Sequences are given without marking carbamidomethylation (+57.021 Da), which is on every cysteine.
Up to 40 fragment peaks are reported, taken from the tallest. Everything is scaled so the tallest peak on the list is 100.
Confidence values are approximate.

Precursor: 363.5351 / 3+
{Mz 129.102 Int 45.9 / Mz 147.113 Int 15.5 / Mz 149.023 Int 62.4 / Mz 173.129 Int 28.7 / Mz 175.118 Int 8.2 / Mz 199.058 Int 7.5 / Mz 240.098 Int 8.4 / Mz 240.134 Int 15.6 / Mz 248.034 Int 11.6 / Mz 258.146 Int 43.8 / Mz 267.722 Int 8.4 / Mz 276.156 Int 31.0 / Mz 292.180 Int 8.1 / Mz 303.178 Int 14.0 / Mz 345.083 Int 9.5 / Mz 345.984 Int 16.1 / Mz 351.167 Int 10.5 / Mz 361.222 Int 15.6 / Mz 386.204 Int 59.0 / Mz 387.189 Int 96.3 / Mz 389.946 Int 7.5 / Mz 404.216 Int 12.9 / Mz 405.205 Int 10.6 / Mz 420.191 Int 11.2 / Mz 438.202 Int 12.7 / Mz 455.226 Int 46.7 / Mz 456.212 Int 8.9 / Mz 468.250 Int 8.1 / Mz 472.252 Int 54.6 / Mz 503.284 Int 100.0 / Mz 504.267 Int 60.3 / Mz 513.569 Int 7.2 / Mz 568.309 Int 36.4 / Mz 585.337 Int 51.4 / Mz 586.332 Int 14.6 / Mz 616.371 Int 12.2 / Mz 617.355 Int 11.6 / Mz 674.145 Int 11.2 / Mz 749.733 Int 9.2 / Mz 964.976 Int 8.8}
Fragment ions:
147.113	y1 +K
276.156	y2 +E
404.216	y3 +Q
503.284	y4 +V
616.371	y5 +L
472.252	b4
585.337	b5 +L
129.102	y1-H2O
258.146	y2-H2O
386.204	y3-H2O
387.189	y3-NH3
240.134	b2-NH3
455.226	b4-NH3
568.309	b5-NH3
Putative peptide: KQSQLVQEK with an M+1 precursor
How sure: 0.65
Other contenders: KQSQ(deam)LVQEK, probability 0.20
Source protein: Alpha-taxilin (TXLNA, P40222) | Position in protein: 216-224 | Organism: Homo sapiens

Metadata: organism=Homo sapiens. Cleaved with trypsin. Fragmentation was done with HCD.